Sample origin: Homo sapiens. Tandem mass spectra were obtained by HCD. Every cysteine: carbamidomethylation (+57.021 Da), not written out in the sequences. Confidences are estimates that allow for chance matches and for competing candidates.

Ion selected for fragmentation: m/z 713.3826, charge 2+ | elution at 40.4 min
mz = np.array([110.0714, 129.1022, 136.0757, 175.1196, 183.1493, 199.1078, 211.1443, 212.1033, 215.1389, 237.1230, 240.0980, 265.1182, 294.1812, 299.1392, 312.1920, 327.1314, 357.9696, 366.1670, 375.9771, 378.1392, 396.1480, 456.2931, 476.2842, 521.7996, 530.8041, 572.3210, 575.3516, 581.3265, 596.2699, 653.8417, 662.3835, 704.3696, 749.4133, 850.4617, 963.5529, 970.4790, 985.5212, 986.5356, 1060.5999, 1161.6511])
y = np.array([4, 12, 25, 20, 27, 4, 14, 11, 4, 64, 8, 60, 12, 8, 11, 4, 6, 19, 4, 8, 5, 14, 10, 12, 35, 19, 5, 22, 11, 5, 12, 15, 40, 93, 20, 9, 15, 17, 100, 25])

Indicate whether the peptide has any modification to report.
No modifications to list.

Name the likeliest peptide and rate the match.
TYTPITSSVSTIR
Confidence in the match: 99%

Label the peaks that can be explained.
ion	m/z
y1	175.1196
y4	476.2842
y5	575.3516
y6	662.3835
y7	749.4133
y8	850.4617
y9	963.5529
y10	1060.5999
y10^2	530.8041
y11	1161.6511
y11^2	581.3265
b2	265.1182
b3	366.1670
y10-18^2	521.7996
y11-18^2	572.3210
a2	237.1230
precursor-18^2	704.3696
int PI-28	183.1493
int TP	199.1078
int PI	211.1443
int IT	215.1389
int TPI-18	294.1812
int TPI	312.1920
imm Y	136.0757

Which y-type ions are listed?
y1, y4, y5, y6, y7, y8, y9, y10 and y11.

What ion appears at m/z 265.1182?
The peak at m/z 265.1182 is b2: the first 2 residues (TY), charge 1+.